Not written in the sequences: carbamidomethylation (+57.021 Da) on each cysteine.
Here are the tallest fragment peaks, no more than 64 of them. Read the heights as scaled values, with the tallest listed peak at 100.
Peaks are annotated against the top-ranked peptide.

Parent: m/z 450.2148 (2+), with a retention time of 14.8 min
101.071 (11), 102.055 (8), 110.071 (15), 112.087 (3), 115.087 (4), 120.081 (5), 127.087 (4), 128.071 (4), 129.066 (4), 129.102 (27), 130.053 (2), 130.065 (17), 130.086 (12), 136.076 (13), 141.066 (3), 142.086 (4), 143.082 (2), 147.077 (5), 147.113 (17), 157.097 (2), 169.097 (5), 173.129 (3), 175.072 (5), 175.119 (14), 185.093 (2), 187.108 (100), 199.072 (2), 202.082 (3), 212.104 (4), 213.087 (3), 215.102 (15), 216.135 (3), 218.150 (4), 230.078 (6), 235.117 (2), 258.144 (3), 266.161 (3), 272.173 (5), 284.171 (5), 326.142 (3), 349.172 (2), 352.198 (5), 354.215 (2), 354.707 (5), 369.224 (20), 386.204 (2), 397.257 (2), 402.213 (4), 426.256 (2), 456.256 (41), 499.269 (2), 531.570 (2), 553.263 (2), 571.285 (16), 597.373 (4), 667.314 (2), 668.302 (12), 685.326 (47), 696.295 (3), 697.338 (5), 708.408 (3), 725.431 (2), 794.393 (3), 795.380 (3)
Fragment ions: R-NH3 immonium = 112.087 | internal-SP-CO = 157.097 | y1 = 175.119 | internal-SP = 185.093 | a2 = 187.108 | internal-ND-CO = 202.082 | b2 = 215.102 | internal-ND = 230.078 | y2 = 272.173 | y3-NH3 = 352.198 | y3 = 369.224 | y4 = 456.256 | y5 = 571.285 | y6-H2O = 667.314 | y6-NH3 = 668.302 | y6 = 685.326
Ranked matches: {"DVNDSPPR": 0.99}
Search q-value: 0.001
Residues whose order the peaks leave open: D1-V2

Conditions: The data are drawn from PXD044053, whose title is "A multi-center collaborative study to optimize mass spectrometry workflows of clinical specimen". organism=Homo sapiens. The protease here was trypsin. Ions fragmented via HCD.